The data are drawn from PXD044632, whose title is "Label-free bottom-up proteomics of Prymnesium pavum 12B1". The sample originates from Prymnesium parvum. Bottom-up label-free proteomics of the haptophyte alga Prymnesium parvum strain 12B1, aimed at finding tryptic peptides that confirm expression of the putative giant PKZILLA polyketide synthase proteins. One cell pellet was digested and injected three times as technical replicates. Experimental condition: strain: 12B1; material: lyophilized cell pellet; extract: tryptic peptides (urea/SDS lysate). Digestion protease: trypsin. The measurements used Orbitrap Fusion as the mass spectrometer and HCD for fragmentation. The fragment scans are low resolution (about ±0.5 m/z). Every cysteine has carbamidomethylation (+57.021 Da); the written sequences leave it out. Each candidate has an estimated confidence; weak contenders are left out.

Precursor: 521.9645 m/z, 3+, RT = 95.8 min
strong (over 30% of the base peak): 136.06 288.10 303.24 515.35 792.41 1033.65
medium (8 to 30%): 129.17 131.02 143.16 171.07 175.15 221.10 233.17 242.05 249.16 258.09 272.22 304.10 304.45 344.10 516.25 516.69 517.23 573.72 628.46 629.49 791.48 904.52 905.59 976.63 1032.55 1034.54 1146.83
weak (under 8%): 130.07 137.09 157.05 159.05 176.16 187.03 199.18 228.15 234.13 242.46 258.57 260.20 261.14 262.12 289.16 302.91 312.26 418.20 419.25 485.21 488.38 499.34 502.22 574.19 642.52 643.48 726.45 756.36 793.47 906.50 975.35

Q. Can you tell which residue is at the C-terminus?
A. Arginine [R].

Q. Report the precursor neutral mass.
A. 1562.872 Da, obtained as 3 × (m/z − 1.00728).

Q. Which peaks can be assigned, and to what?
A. {"y1 +R": 175.15, "y2 +K": 303.24, "y3 +D": 418.20, "y4 +P": 515.35, "y4²⁺": 258.09, "y5 +L": 628.46, "y6 +Y": 791.48, "y7 +L": 904.52, "y8²⁺ +A": 488.38, "y9 +G": 1032.55, "b2 +IG": 171.07, "b3 +T": 272.22, "b4 +F": 419.25, "b11": 1146.83, "y1-H2O": 157.05, "a2": 143.16, "b11²⁺ or y10²⁺": 573.72, "Imm-Y": 136.06, "y4 isotope": 516.25}

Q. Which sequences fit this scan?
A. IGTFLGALYLPDKR (0.99)